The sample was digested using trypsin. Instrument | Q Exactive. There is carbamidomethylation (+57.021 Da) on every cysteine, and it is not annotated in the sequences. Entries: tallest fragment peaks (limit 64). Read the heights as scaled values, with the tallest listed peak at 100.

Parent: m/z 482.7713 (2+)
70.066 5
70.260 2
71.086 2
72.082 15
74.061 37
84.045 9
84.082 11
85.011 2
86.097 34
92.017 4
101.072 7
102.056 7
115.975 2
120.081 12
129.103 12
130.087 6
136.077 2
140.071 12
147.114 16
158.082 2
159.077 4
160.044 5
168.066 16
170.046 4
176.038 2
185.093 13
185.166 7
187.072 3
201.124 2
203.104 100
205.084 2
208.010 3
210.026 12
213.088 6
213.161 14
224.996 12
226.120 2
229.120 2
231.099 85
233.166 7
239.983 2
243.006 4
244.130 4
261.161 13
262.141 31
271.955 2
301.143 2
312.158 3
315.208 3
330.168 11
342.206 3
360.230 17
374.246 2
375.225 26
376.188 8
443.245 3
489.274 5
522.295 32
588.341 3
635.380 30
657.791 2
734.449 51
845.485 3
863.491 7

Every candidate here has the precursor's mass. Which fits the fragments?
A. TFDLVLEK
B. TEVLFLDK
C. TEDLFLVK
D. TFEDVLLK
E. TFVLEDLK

Pick B, TEVLFLDK. The number of matched b and y ions is 2 for A, 9 for B, 4 for C, 2 for D and 3 for E.

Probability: 99%
Peak labels:
  72.08 immonium V
  74.06 a1
  84.05 immonium E-H2O
  84.08 immonium K-NH3
  86.10 immonium L/I
  102.06 immonium E
  120.08 immonium F
  129.10 y1-H2O
  130.09 y1-NH3
  147.11 y1
  185.17 int. VL-CO
  201.12 int. EV-CO
  203.10 a2
  213.09 b2-H2O
  213.16 int. VL
  229.12 int. EV
  231.10 b2
  233.17 int. LF-CO
  244.13 y2-H2O
  261.16 int. LF
  262.14 y2
  312.16 b3-H2O
  330.17 b3
  342.21 int. EVL
  360.23 int. VLF
  374.25 int. LFL
  375.23 y3
  376.19 int. FLD
  489.27 int. EVLF
  522.30 y4
  635.38 y5
  734.45 y6
  845.49 y7-H2O
  863.49 y7